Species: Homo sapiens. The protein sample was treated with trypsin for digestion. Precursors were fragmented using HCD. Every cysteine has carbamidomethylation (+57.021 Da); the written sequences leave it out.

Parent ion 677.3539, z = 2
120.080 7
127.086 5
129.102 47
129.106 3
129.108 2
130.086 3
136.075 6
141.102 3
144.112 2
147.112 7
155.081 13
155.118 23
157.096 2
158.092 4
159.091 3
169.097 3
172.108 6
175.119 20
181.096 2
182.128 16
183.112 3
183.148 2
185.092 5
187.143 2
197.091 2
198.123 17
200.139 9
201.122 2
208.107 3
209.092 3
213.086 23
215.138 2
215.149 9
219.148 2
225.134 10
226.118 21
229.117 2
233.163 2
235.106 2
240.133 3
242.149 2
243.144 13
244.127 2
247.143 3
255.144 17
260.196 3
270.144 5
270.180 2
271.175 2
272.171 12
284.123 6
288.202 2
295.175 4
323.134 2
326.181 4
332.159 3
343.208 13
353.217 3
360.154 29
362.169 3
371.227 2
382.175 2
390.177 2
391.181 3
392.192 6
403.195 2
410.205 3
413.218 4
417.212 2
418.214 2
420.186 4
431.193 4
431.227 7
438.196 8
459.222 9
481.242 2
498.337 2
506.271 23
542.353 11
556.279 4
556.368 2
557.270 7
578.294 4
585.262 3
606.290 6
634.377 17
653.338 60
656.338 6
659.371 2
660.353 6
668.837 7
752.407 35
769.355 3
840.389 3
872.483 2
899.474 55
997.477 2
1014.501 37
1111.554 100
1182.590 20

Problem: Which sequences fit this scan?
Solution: (carb)-KAPDFVFYAPR [very strong, 99%]

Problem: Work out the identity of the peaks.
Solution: imm. F at 120.080; imm. Y at 136.075; int. AP-CO at 141.102; a1 at 144.112; y1-NH3 at 158.092; int. AP at 169.097; b1 at 172.108; y1 at 175.119; int. PD-CO at 185.092; int. PD at 213.086; a2 at 215.149; int. FV-CO at 219.148; b2-H2O at 225.134; b2-NH3 at 226.118; int. YA at 235.106; b2 at 243.144; int. FV at 247.143; y2-NH3 at 255.144; y2 at 272.171; int. APD at 284.123; y3-NH3 at 326.181; int. YAP at 332.159; y3 at 343.208; int. PDF at 360.154; int. DFV at 362.169; int. FYA at 382.175; int. VFY at 410.205; int. APDF at 431.193; b4-NH3 at 438.196; int. PDFV at 459.222; int. VFYA at 481.242; y4 at 506.271; y9++ at 556.279; int. FVFY at 557.270; b5-NH3 at 585.262; int. PDFVF at 606.290; y5 at 653.338; parent-NH3++ at 668.837; y6 at 752.407; int. PDFVFY at 769.355; y7 at 899.474; y8-NH3 at 997.477; y8 at 1014.501; y9 at 1111.554; y10 at 1182.590